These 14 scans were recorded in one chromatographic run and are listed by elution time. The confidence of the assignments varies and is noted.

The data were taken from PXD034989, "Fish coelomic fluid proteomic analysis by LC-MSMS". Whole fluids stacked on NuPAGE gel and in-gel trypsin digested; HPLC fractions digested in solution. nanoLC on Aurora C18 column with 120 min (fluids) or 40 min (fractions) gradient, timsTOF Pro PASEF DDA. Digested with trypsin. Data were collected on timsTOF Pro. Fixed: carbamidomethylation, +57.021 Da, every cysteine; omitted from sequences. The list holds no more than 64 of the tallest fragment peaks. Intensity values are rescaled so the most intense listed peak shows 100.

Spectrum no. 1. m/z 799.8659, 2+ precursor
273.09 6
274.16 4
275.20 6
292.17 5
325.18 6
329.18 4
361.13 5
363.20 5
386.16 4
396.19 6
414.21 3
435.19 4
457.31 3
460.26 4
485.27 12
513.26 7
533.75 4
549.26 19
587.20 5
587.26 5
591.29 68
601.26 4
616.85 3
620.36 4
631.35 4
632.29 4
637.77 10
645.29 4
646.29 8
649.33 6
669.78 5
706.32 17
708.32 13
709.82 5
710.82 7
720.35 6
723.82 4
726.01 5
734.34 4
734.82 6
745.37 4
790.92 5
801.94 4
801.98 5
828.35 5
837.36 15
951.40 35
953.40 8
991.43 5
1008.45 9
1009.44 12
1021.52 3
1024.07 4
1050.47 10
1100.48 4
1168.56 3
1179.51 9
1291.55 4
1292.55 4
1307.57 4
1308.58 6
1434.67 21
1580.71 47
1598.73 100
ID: YKQEVNMDPMSTR (almost certain)
Ions assigned:
b2: 292.17
y3: 363.20
internal KQEV: 485.27
b4: 549.26
y5: 591.29
y11-H2O++: 645.29
y6: 706.32
y12-NH3++: 709.82
y7: 837.36
y8: 951.40
b8: 1008.45
y9: 1050.47
y10: 1179.51
y11: 1307.57
y11 isotope: 1308.58
parent: 1598.73

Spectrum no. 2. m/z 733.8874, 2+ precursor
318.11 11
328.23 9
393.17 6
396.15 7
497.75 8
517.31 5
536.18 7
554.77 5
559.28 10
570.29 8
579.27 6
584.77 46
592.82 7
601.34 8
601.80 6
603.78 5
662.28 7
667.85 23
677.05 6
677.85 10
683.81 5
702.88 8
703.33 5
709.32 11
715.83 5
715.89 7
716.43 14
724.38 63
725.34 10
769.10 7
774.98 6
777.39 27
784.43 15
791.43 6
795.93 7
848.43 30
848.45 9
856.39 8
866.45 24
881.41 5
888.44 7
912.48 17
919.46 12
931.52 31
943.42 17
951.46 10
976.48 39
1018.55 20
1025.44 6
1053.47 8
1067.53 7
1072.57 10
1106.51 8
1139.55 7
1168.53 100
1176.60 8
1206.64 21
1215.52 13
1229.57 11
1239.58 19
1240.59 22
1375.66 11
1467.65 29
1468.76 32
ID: LITYGAANM(ox)LAGQK (almost certain)
Ions assigned:
b3: 328.23
y11++: 570.29
b6-H2O: 601.34
y7: 777.39
y8-CH4SO: 784.43
y8: 848.43
y10-CH4SO: 912.48
y9: 919.46
b9: 951.46
y10: 976.48
y11: 1139.55
y12-CH4SO: 1176.60
y12: 1240.59

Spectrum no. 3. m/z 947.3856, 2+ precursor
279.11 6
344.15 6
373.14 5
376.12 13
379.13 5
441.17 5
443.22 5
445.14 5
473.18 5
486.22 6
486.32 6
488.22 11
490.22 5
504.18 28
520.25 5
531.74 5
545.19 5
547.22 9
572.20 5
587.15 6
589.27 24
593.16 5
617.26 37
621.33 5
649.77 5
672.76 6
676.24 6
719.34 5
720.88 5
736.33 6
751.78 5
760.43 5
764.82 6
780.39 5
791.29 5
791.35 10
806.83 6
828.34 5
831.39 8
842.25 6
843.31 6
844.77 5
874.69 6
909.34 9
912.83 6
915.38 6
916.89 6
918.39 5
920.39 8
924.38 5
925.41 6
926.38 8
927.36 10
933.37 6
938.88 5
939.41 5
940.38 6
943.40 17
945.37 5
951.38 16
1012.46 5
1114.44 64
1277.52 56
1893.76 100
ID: MEDAGIYYCETAEEGR (highly likely)
Ions assigned:
y3-NH3: 344.15
internal EDAG: 373.14
b3: 376.12
y4: 490.22
b5: 504.18
a6: 589.27
b6: 617.26
y7: 791.35
y8-H2O: 933.37
parent-NH3++: 938.88
b8: 943.40
y8: 951.38
y9: 1114.44
y10: 1277.52
parent: 1893.76

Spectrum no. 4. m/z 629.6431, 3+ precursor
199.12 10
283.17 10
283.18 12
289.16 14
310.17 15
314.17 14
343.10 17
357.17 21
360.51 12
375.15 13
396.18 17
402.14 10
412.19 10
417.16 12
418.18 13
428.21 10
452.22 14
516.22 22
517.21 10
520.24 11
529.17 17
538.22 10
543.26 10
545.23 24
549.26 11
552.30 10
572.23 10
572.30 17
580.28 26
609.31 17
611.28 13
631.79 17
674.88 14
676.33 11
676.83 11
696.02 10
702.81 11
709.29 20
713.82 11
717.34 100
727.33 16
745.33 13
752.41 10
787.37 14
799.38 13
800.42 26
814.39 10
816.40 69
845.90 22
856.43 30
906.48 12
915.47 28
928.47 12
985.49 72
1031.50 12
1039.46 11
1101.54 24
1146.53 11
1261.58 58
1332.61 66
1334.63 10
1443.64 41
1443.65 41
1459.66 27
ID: VVDIQACADVVHQYNR (almost certain)
Ions assigned:
y2: 289.16
b3: 314.17
internal DIQ: 357.17
internal DIQA: 428.21
y3: 452.22
y4: 580.28
y5: 717.34
y13++: 787.37
y6-NH3: 799.38
y6: 816.40
y7: 915.47
y9: 1101.54
y10: 1261.58
y11: 1332.61
y12-NH3: 1443.65

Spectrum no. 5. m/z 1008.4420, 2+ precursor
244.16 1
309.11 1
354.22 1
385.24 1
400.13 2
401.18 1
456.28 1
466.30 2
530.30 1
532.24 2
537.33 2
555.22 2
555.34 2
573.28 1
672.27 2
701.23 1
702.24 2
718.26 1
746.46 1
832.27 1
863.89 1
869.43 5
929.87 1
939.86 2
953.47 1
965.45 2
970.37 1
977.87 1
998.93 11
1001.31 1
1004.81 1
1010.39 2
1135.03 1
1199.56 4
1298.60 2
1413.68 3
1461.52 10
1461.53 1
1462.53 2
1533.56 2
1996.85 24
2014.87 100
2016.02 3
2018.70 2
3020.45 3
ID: QGCAWDVDTNPDQGLDPK (highly likely)
Ions assigned:
y2: 244.16
b4-NH3: 400.13
b6-NH3: 701.23
b6: 718.26
y8: 869.43
y9-H2O: 965.45
y11: 1199.56
y12: 1298.60
y13: 1413.68

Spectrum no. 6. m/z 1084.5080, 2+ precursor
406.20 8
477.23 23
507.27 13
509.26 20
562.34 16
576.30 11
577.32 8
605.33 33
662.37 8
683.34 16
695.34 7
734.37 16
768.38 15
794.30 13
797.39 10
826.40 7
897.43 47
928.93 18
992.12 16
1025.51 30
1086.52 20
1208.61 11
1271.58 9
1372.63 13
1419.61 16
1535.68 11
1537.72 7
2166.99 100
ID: ALEYVGYTCSSSTSTVDSLK (highly likely)
Ions assigned:
internal LEY: 406.20
b4: 477.23
b5: 576.30
y6: 662.37
b8: 897.43
y12: 1271.58
y13: 1372.63
b13: 1419.61
y14: 1535.68

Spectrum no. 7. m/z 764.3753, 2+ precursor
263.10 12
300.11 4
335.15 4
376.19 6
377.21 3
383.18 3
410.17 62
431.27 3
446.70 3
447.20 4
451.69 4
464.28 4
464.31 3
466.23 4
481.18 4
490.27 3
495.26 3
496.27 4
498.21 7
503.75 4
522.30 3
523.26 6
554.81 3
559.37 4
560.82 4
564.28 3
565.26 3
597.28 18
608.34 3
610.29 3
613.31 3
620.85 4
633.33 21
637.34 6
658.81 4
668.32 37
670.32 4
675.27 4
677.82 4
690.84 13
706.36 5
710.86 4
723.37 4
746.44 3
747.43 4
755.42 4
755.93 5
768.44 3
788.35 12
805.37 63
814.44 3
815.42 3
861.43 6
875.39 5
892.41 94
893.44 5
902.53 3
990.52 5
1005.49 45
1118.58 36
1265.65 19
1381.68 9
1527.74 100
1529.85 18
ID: FDFLLSHAVYCR (almost certain)
Ions assigned:
b2: 263.10
y2: 335.15
internal DFL: 376.19
b3: 410.17
y7++: 446.70
y3-NH3: 481.18
a4: 495.26
y3: 498.21
b4: 523.26
y4: 597.28
y10++: 633.33
y5: 668.32
y11++: 690.84
b6: 723.37
y6-NH3: 788.35
y6: 805.37
y7-NH3: 875.39
y7: 892.41
y8: 1005.49
y9: 1118.58
y10: 1265.65
parent: 1527.74

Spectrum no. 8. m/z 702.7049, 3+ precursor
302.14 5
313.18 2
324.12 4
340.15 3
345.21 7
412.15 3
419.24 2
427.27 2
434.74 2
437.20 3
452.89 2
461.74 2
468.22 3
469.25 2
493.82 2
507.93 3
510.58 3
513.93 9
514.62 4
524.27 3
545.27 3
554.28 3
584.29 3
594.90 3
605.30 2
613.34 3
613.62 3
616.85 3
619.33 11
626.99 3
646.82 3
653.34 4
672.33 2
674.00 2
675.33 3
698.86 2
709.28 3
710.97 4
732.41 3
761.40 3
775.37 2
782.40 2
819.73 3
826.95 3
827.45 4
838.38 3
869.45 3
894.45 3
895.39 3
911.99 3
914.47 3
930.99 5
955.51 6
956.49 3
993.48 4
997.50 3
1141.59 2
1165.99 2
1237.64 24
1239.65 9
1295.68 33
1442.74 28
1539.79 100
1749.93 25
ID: LNEPLPFGPSVSHLCLPTK (almost certain)
Ions assigned:
b3-NH3: 340.15
y3: 345.21
y7++: 434.74
b4-NH3: 437.20
y8-H2O++: 469.25
internal HLCL: 524.27
y14-H2O++: 761.40
y15++: 826.95
y15++ isotope: 827.45
y17-H2O++: 930.99
y8: 955.51
y10: 1141.59
y12: 1295.68
y13: 1442.74
y14: 1539.79
y16: 1749.93

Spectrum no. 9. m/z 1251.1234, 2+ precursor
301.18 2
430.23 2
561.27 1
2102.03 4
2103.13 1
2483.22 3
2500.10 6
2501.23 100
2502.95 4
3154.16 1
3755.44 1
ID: LSAQPGSLCGLSAVDQSVGIMEPGK (about even)
Ions assigned:
y3: 301.18
y4: 430.23
y5: 561.27
y21: 2102.03
parent: 2501.23

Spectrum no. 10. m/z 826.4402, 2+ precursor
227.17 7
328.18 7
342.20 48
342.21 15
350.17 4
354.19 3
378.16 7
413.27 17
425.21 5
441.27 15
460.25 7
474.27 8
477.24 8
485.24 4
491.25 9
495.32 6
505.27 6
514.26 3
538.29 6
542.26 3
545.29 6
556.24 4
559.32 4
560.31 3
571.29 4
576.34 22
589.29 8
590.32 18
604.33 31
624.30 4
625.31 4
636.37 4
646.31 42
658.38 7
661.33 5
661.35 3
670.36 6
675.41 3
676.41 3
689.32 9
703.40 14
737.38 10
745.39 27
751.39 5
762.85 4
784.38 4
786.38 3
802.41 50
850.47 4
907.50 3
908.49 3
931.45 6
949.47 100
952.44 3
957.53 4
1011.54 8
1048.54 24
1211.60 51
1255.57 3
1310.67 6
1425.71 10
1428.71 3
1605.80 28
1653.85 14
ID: LLDVYVFGVGDNVNK (almost certain)
Ions assigned:
b2: 227.17
internal LDV: 328.18
b3: 342.20
y3-H2O: 342.21
internal DVY: 378.16
a4: 413.27
b4: 441.27
y4: 474.27
internal DVYV: 477.24
internal LDVY: 491.25
y5-H2O: 571.29
a5: 576.34
y5: 589.29
b5: 604.33
y6: 646.31
a6: 675.41
b6: 703.40
y7: 745.39
y8-H2O: 784.38
y8: 802.41
b7: 850.47
b8: 907.50
y9: 949.47
y10: 1048.54
y11: 1211.60
y12: 1310.67
y13: 1425.71

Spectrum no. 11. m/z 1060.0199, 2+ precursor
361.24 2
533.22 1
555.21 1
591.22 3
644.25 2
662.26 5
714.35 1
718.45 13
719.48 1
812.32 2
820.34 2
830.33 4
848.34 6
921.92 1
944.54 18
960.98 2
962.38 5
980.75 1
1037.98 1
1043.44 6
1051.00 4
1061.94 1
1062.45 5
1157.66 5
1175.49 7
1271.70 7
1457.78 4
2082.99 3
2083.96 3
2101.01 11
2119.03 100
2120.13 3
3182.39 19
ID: EASSSEAWNVNPEPLFTIK (highly likely)
Ions assigned:
y3: 361.24
b6: 591.22
b7-H2O: 644.25
b7: 662.26
y6: 718.45
a8: 820.34
b8-H2O: 830.33
b8: 848.34
y8: 944.54
b9: 962.38
b10-H2O: 1043.44
y10: 1157.66
b11: 1175.49
y11: 1271.70
y12: 1457.78
parent: 2119.03

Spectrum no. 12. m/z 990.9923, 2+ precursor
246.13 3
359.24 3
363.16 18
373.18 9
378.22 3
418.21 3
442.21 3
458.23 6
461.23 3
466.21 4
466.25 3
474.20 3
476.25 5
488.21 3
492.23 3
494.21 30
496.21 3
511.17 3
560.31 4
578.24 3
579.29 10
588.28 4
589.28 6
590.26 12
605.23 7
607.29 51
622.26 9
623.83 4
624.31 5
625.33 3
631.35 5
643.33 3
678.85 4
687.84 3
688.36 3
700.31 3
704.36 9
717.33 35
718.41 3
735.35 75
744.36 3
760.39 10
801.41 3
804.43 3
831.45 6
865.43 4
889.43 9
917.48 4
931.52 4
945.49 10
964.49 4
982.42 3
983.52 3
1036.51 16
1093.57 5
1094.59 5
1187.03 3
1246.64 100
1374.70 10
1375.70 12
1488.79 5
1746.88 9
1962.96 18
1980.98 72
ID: FSQMLQPIFEEASNIAR (almost certain)
Ions assigned:
y3: 359.24
b3: 363.16
a4: 466.21
b4: 494.21
y5: 560.31
a5: 579.29
b5-H2O: 589.28
b5-NH3: 590.26
b5: 607.29
y11++: 623.83
y6: 631.35
y12-H2O++: 678.85
y12++: 687.84
b6-H2O: 717.33
b6: 735.35
y7: 760.39
y14-NH3++: 801.41
y15-NH3++: 865.43
y8: 889.43
b8: 945.49
y9: 1036.51
y11: 1246.64
y12: 1374.70
y12 isotope: 1375.70
y15: 1746.88
parent: 1980.98

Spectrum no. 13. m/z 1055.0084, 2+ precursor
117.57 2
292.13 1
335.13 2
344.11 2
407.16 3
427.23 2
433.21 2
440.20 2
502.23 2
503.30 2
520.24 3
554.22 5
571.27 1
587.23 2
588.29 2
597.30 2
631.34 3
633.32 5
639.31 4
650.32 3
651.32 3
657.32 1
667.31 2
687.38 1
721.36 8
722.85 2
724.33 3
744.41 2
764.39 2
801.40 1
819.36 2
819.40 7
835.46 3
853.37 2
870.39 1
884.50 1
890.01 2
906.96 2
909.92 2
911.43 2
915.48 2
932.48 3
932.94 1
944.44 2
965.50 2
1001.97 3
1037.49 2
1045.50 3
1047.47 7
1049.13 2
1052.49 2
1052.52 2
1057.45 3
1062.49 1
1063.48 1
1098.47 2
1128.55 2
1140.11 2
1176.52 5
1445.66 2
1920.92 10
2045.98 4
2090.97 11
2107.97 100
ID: YQDFLGKEYMIAM(ox)QSLR (highly likely)
Ions assigned:
b2: 292.13
b3: 407.16
y4: 503.30
b4: 554.22
a5: 639.31
y5: 650.32
b5: 667.31
y6: 721.36
b6: 724.33
y8: 965.50
y9: 1128.55

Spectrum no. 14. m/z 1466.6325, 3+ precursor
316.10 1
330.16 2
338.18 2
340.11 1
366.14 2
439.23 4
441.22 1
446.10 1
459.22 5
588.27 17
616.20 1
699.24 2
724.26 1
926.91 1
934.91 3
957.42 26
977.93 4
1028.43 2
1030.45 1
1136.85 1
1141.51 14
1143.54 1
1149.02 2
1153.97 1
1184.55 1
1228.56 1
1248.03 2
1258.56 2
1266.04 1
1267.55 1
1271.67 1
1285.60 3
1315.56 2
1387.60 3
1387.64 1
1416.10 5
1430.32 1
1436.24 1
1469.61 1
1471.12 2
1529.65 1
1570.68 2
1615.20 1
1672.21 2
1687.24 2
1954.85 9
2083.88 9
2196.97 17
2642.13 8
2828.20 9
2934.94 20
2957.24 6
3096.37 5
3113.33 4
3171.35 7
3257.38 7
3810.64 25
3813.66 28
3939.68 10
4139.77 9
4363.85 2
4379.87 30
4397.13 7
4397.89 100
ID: (pyro)-QFSLEPDNNISGGVEGEDCAVLESNTHAWSDVPCNFTYR (highly likely)
Ions assigned:
y2: 338.18
y3: 439.23
b4-H2O: 441.22
b4: 459.22
b5: 588.27
y7: 957.42
y16++: 977.93
b9: 1028.43
b10: 1141.51
b11: 1228.56
y10: 1258.56
b12-H2O: 1267.55
b15: 1570.68
y16: 1954.85
y17: 2083.88
y18: 2196.97
y22: 2642.13
y24: 2828.20
y25: 2957.24
y27: 3113.33
y29: 3257.38
y34: 3810.64
y35: 3939.68
y37: 4139.77
parent: 4397.89